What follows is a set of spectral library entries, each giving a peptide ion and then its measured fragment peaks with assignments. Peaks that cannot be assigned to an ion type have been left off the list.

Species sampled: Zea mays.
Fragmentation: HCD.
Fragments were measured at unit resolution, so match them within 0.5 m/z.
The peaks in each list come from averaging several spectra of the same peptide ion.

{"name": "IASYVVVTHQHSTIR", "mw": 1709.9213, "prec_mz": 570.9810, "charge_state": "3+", "mz_array": [136.0,157.1,175.1,185.1,254.2,272.2,288.3,389.3,439.9,476.3,477.4,490.4,540.0,580.6,589.5,595.5,613.4,614.4,618.5,630.1,639.1,720.6,723.5,732.5,741.5,742.5,764.2,790.6,799.7,878.6,879.5,961.6,979.6,980.6,1078.7,1079.6,1177.7,1178.7,1276.8], "intensity_array": [36.9,62.7,21.9,49.7,11.7,16.0,6.5,14.8,36.3,24.3,6.1,49.6,51.6,11.0,89.4,6.6,52.6,10.9,15.5,10.4,70.4,30.6,6.3,13.3,55.5,14.0,100.0,15.3,51.7,59.4,12.9,6.8,98.7,27.9,66.6,25.7,40.6,18.0,8.9], "ann": ["Y immonium","a2 or y1-H2O","y1","b2","b3-H2O","b3","y2","y3","y7²⁺","y4","y4 M+1","y8²⁺","y9²⁺","y10-H2O²⁺","y10²⁺","y5-H2O","y5","y5 M+1","b11²⁺","y11-H2O²⁺","y11²⁺","y12²⁺","y6-H2O","b7","y6","y6 M+1","y13²⁺","y14-H2O²⁺","y14²⁺","y7","y7 M+1","y8-H2O","y8","y8 M+1","y9","y9 M+1","y10","y10 M+1","y11"]}
Estimated probability: 99%

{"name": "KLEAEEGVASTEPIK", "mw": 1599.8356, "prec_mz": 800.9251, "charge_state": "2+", "mz_array": [129.1,147.1,242.2,353.3,357.2,358.2,371.3,486.3,571.4,580.4,587.5,674.5,700.4,745.5,757.4,901.6,902.6,1030.6,1031.6,1159.6,1230.6,1231.5,1244.6,1245.7,1341.8,1359.8,1472.9], "intensity_array": [100.0,40.7,15.5,17.9,90.8,19.7,19.0,14.3,22.8,16.2,14.8,25.9,21.4,26.2,25.9,36.2,18.5,22.9,14.9,20.4,31.2,17.9,22.2,16.4,15.0,45.2,14.4], "ann": ["y1-H2O","y1","b2","b3-H2O","y3","y3 M+1","b3","y4","b5","y11²⁺","y5","y6","b6","y7","b7","y9","y9 M+1","y10","y10 M+1","y11","y12","y12 M+1","b12","b12 M+1","b13","y13","y14"]}
Estimated probability: 99%

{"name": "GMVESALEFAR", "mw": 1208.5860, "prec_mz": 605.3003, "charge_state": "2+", "mz_array": [393.2,522.2,523.2,635.3,636.3,793.4,904.4,922.4,923.4,1021.5,1022.5], "intensity_array": [26.4,27.9,7.0,36.2,11.9,100.0,16.7,89.7,45.4,31.3,17.6], "ann": ["y3","y4","y4 M+1","y5","y5 M+1","y7","y8-H2O","y8","y8 M+1","y9","y9 M+1"]}
Estimated probability: 99%